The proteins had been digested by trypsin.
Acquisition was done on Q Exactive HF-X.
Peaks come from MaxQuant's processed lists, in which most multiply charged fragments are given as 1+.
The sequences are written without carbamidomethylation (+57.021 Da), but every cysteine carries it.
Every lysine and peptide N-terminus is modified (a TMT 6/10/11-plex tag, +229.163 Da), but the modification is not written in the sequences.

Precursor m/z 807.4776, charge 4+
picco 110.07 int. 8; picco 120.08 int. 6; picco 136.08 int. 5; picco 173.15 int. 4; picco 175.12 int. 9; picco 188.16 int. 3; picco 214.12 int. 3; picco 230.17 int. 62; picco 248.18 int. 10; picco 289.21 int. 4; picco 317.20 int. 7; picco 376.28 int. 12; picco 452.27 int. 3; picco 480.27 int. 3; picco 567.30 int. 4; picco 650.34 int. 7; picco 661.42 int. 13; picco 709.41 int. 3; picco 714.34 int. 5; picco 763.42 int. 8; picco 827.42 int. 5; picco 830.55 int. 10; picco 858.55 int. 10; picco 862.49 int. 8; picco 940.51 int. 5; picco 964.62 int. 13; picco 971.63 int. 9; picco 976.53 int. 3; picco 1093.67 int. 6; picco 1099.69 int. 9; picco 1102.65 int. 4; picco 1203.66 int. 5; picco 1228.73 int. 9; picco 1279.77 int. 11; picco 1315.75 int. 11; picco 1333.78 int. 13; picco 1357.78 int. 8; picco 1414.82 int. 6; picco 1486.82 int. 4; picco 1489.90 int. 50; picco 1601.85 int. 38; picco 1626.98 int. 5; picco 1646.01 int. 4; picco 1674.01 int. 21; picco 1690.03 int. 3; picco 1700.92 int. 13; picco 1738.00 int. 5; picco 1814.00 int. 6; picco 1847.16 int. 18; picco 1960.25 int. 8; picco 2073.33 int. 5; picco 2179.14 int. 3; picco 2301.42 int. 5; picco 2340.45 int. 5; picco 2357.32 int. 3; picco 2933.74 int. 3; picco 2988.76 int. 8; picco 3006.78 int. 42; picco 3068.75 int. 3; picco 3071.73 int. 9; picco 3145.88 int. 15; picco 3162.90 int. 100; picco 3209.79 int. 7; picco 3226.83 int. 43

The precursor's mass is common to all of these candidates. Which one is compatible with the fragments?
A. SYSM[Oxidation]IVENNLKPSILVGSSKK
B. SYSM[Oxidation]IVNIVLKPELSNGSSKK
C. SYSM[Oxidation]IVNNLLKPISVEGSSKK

SYSM[Oxidation]IVNNLLKPISVEGSSKK (C).

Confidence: 99%
Interpreted peaks:
intact tag	230.17
y10	1489.90
b11-64	1674.01
y11	1847.16
y5	964.62
y1	376.28
y8	1279.77
y12	1960.25
b5-64	763.42
b6-64	862.49
b4-64	650.34
b1	317.20
y6	1093.67
imm(Y)	136.08
y15	2301.42
b4	714.34
b11	1738.00
y13	2073.33
b9-64	1203.66
b5	827.42
b3	567.30
a1	289.21
a2	452.27
b7-64	976.53
b2	480.27